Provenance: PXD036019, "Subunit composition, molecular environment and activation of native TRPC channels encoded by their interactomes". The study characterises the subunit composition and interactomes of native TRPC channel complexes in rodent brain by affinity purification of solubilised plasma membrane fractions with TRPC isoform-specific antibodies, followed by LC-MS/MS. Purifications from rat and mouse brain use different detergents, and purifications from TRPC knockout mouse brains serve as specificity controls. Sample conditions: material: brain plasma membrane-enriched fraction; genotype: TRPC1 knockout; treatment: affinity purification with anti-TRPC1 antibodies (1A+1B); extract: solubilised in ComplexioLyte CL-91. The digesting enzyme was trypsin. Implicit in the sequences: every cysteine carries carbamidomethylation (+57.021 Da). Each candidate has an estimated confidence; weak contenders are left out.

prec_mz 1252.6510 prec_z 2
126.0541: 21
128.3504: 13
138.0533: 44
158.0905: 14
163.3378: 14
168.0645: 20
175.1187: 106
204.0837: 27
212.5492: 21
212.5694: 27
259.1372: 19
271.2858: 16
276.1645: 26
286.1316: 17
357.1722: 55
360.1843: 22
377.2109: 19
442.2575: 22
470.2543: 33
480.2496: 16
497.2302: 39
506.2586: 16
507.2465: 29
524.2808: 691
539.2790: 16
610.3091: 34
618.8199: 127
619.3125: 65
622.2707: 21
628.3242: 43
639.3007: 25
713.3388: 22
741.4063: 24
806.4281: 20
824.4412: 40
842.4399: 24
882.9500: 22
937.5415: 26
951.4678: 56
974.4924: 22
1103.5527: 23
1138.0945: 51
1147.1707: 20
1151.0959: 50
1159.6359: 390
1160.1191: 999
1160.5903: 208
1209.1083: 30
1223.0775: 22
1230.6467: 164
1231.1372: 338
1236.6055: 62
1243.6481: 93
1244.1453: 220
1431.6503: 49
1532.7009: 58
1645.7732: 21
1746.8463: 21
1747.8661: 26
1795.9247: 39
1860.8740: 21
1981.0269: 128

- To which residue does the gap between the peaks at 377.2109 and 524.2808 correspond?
  The two peaks differ by 147.0699; this matches phenylalanine (F), residue mass 147.0684.

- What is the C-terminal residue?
  It is arginine (R).

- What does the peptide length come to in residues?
  23 amino acid residues.

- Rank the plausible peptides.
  {"ADIGISALTITPDRENVVDFTTR": "secure"}

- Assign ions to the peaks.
  y21++ isotope = 1160.1191, y4+ = 524.2808, y21++ = 1159.6359, precursor-NH3++ = 1244.1453, b19+ = 1981.0269, y1+ = 175.1187, precursor-H2O++ = 1243.6481, y10+ = 1236.6055, y13-NH3+ = 1532.7009, y8+ = 951.4678, b4+ = 357.1722, y21-NH3++ = 1151.0959, y12-NH3+ = 1431.6503, b7+ = 628.3242, b9-H2O+ = 824.4412, b7-H2O+ = 610.3091, b5+ = 470.2543, y4-NH3+ = 507.2465, y15-NH3+ isotope = 1747.8661, b10-H2O+ = 937.5415, y2+ = 276.1645, y5+ = 639.3007, b9+ = 842.4399, b8+ = 741.4063, y17++ = 974.4924, y3-NH3+ = 360.1843, a5+ = 442.2575, y14-NH3+ = 1645.7732, y15-NH3+ = 1746.8463, y5-NH3+ = 622.2707, y3+ = 377.2109, y2-NH3+ = 259.1372, internal DIG = 286.1316, y4-H2O+ = 506.2586, b6-H2O+ = 539.2790, y1-NH3+ = 158.0905

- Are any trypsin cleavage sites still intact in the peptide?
  Number missed: 1, directly after R14.

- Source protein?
  Glutamate receptor ionotropic, delta-2 (Grid2, Q61625, Mus musculus), residues 517 to 539 (other genes whose proteins hold it: 1).

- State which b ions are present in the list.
  b4, b5, b7, b8, b9 and b19.

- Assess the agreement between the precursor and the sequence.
  A theoretical m/z of 1252.6532 puts the error at -1.8 ppm.